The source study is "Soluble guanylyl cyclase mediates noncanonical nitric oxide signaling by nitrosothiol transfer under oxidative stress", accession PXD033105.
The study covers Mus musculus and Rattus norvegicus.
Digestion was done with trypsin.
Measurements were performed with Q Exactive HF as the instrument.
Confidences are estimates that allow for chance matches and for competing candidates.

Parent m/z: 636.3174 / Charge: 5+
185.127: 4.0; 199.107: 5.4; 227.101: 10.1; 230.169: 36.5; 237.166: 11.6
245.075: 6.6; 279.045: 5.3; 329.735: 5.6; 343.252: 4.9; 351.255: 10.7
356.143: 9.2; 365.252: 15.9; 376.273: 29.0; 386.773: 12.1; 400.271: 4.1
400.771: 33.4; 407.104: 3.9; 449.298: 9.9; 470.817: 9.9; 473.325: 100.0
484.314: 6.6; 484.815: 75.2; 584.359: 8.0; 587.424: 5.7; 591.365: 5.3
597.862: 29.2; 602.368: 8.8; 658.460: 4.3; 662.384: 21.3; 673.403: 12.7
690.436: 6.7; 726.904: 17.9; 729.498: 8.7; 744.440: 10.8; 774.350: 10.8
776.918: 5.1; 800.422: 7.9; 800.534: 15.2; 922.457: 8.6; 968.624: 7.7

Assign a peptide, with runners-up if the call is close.
(tmt)-K(tmt)AAAPAPEEEM(ox)DEC(mmts)EQALAAEPK(tmt) (prob. 99%)

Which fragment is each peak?
mz,ion
473.325,y2
484.815,b6(2+)
230.169,tag ion
400.771,b4(2+)
597.862,b8(2+)
376.273,y1
662.384,b9(2+)
726.904,b10(2+)
365.252,b3(2+)
800.534,b4
673.403,y4
237.166,y2(2+)
744.440,y5
227.101,internal PE
449.298,b5(2+)
356.143,internal PEE
602.368,y3
729.498,b3
922.457,b13(2+)
584.359,y3-H2O
800.422,b11(2+)
968.624,b6
245.075,internal DE
587.424,b1
329.735,b2(2+)
199.107,internal PE-CO
279.045,internal EC(mmts)
658.460,b2
185.127,internal AL
407.104,internal C(mmts)EQ

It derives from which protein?
Elongation factor 1-gamma (Eef1g, Q9D8N0, Mus musculus), residues 253 to 275 (not unique: other genes encoding it, 3).

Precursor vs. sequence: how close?
Theoretical m/z = 636.3202, thus error = -4.5 ppm.

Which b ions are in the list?
b1, b2, b3, b4, b5, b6, b8, b9, b10, b11 and b13.